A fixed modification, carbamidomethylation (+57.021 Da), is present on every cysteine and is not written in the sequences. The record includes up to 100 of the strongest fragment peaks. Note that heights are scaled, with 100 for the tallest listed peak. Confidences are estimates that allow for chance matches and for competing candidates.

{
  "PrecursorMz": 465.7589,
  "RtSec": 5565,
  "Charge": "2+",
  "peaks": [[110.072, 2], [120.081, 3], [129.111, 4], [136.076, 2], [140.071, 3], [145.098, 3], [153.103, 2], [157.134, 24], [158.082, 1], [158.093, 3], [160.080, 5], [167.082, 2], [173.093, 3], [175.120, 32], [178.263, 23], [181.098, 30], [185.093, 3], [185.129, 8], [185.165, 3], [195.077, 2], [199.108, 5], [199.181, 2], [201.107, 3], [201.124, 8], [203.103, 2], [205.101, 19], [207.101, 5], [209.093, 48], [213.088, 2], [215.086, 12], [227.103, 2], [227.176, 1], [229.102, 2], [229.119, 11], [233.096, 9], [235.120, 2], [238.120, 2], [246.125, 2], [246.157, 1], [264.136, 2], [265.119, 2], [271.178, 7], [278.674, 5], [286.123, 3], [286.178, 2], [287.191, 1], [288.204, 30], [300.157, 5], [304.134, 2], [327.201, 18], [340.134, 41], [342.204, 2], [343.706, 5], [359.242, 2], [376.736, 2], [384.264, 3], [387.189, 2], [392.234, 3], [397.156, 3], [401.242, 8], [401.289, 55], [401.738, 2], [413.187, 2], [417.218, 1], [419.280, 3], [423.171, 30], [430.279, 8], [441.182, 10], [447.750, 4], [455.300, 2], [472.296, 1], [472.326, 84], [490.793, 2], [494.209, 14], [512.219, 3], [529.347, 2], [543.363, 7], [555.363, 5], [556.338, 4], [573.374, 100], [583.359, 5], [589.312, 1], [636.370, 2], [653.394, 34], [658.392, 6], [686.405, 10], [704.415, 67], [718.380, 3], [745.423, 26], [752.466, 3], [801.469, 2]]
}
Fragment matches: 145.10 (internal-TA-CO); 157.13 (internal-AL-CO); 158.09 (y1-NH3); 173.09 (internal-TA); 175.12 (y1); 185.13 (internal-AL); 199.11 (a2); 199.18 (internal-LL-CO); 201.11 (internal-PM-CO); 205.10 (internal-MT-CO); 209.09 (b2-H2O); 215.09 (internal-MT-H2O); 227.10 (b2); 227.18 (internal-LL); 229.10 (internal-PM); 233.10 (internal-MT); 271.18 (y2-NH3); 278.67 (y5-NH3++); 286.12 (internal-MTA-H2O); 286.18 (internal-TAL); 287.19 (y5++); 288.20 (y2); 304.13 (internal-MTA); 340.13 (b3-H2O); 343.71 (y6-H2O++); 384.26 (y3-NH3); 392.23 (y7-H2O++); 401.24 (y7++); 401.29 (y3); 417.22 (internal-MTAL); 441.18 (b4-H2O); 455.30 (y4-NH3); 472.33 (y4); 512.22 (b5-H2O); 555.36 (y5-H2O); 573.37 (y5); 686.41 (y6-H2O); 704.42 (y6); 801.47 (y7)
Putative IDs:
  EPMTALLR (prob. 99%)
Monoisotopic mass: 929.5004 Da
Error: +3.0 ppm
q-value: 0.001
Protein match: Polyphosphate kinase (ppk, Q2KA42)
Protein's organism: Rhizobium etli
Measured neutral mass: 929.503 Da
Residues the ladder does not order: none

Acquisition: Origin (species): Rhizobium etli CFN 42. The sample: strain: CFN42; material: bacteroids from root nodules; setting: symbiosis with Phaseolus vulgaris; time: 18 days post-inoculation. Digestion: trypsin. How were the spectra acquired? On LTQ, using HCD.